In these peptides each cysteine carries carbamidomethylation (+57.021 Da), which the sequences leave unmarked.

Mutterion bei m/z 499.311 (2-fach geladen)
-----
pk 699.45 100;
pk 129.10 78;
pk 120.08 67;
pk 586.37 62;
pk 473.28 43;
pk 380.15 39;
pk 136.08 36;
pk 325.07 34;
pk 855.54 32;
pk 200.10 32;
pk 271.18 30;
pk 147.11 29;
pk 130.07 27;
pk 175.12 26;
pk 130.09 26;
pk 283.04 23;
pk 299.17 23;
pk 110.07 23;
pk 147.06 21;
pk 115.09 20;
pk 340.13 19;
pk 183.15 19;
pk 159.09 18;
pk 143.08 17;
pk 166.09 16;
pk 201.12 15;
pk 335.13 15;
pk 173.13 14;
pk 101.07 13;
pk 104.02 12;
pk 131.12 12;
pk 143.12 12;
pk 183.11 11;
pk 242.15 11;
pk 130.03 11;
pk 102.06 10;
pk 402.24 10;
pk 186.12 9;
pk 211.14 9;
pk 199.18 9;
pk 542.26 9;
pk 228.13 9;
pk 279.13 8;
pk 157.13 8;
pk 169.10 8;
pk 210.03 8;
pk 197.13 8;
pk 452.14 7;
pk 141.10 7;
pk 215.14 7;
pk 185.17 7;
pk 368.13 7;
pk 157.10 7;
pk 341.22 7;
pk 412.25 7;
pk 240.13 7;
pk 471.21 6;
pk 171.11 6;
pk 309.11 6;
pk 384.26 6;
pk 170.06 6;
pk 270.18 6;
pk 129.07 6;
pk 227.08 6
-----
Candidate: AAGVLIALNR (prob. 0.99)
Modified residues: none; Calculated mass: 996.6080 Da; Share of listed intensity explained: 36%; Cleavages seen: 7 of 9; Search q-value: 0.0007; Neutral mass: 996.607 Da; Stretches of unproven order: L8-N9
Interpreted peaks:
y6	699.45
y5	586.37
y4	473.28
y8	855.54
b3	200.10
a4	271.18
y1	175.12
b4	299.17
a2	115.09
b2	143.08
y3	402.24
int. AGV	228.13
int. AGVL	341.22
b5	412.25
a5	384.26
int. GVL	270.18

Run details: The peptides come from proteins digested with trypsin. These are deconvoluted peaks, so an ion of higher charge, the precursor included, can appear at its 1+ m/z.